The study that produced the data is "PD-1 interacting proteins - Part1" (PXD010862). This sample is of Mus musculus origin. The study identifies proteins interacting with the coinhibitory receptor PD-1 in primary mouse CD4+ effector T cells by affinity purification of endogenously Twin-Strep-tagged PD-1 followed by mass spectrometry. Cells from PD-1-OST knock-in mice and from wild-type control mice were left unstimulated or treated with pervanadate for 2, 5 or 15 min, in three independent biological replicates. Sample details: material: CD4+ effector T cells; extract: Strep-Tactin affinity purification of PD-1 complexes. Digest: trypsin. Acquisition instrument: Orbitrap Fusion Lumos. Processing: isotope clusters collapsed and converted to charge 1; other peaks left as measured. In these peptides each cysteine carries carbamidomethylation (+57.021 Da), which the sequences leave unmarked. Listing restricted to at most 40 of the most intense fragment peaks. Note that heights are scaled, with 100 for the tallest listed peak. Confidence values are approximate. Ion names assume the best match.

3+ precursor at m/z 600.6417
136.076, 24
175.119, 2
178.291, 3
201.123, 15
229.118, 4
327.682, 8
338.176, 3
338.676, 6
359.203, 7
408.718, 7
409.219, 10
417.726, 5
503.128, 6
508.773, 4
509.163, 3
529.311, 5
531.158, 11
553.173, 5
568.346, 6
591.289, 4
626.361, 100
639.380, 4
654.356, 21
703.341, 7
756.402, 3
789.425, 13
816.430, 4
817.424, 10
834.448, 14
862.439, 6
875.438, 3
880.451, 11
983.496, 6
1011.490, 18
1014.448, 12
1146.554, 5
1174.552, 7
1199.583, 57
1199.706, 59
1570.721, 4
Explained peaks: 175.119 y1 +R, 359.203 y3 +PS, 529.311 y5 +GL, 626.361 y6 +P, 789.425 y7 +Y, 880.451 b9, 1011.490 b10 +M, 1174.552 b11 +Y, 862.439 b9-H2O, 983.496 a10, 1146.554 a11, 136.076 imm. Y
ID: HIVLS[+27.9949]GGSTMYPGLPSR (0.10); alternatively HIVLSGGS[+27.9949]TMYPGLPSR (0.10); alternatively HIVLSGGST[+27.9949]MYPGLPSR (0.10)
Observed mass: 1798.903 Da